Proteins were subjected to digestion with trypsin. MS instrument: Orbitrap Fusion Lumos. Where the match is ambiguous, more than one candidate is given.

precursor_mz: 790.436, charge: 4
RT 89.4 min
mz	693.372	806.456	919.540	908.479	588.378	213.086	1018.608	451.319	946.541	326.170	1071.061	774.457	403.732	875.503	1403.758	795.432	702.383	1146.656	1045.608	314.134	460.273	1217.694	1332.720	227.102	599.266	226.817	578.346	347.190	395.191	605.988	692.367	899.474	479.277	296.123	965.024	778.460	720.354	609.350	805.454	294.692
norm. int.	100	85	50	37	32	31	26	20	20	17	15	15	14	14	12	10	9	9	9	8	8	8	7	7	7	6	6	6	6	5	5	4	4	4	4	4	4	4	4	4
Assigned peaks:
* 451.319 = y1
* 588.378 = y2
* 294.692 = y2++
* 774.457 = y3
* 875.503 = y4
* 946.541 = y5
* 1045.608 = y6
* 1146.656 = y7
* 1217.694 = y8
* 609.350 = y8++
* 1332.720 = y9
* 1403.758 = y10
* 702.383 = y10++
* 795.432 = y12++
* 908.479 = y14++
* 605.988 = y14+++
* 965.024 = y15++
* 1071.061 = y17++
* 479.277 = b2
* 578.346 = b3
* 693.372 = b4
* 806.456 = b5
* 919.540 = b6
* 1018.608 = b7
* 899.474 = y14-H2O++
* 778.460 = a5
* 213.086 = int PD
* 227.102 = int PE
* 296.123 = int PES-H2O
* 314.134 = int PES
* 326.170 = int PDL
* 599.266 = int PESVAD
Matches:
1. (tmtpro)-SSVDILVPDLPESVADATVATWHK(tmtpro) (secure)
Explained intensity: 92%
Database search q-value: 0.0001
Measured neutral mass: 3157.715 Da